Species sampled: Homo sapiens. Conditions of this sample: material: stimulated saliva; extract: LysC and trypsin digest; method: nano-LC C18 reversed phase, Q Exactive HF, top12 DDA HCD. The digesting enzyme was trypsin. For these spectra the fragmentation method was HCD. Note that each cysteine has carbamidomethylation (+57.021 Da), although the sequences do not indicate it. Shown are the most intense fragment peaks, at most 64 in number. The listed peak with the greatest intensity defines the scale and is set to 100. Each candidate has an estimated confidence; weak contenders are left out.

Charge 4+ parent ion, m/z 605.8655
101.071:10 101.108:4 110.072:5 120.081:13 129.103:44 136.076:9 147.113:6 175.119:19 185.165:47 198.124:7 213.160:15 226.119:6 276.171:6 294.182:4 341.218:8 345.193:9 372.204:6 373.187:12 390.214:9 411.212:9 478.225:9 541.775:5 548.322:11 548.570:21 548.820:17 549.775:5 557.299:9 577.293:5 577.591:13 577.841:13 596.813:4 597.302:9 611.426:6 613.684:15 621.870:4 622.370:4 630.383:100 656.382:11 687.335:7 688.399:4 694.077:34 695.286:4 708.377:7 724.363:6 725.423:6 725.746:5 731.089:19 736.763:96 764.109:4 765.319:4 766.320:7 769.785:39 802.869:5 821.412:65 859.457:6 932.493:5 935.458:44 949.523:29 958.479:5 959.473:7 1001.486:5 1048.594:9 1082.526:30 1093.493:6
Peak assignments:
Q immonium 101.071
K immonium 101.108
Y immonium 136.076
y1+ 175.119
a2+ 185.165
b2+ 213.160
b3+ 341.218
y19++++ 577.591
y19++++ 13C 577.841
y5+ 611.426
y15+++ 613.684
y10-NH3++ 621.870
y10-NH3++ 13C 622.370
y10++ 630.383
y16+++ 656.382
y17+++ 694.077
y18+++ 736.763
y19+++ 769.785
Sequence: IVQLKPRNPDYRSNKPIILR
Match probability: 90%
Modifications: none
Chemical formula: C109H186N34O28
Calculated monoisotopic mass: 2419.4176 Da
Bonds covered: 8 of 19
Protein: Desmoplakin (DSP, P15924)
Location: 445-464
Precursor neutral mass: 2419.433 Da
Residues the ladder does not order: P6-D10, Y11-K15, P16-L19